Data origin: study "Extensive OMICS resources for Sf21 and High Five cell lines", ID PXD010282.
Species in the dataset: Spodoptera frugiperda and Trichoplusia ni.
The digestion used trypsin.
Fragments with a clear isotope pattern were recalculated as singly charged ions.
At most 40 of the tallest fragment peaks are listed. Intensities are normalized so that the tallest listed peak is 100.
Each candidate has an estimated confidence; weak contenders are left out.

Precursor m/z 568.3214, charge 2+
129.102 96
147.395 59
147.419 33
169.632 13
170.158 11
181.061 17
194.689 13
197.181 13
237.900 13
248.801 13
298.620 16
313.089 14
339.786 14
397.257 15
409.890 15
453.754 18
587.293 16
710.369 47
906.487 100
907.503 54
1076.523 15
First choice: KTPVYTAVEK
Probability correct: 60%
Next best: n/a
Neutral mass: 1134.628 Da
Ion assignments:
- 710.369: y6+
- 906.487: y8+ +PV
- 453.754: y8++
- 129.102: y1-H2O+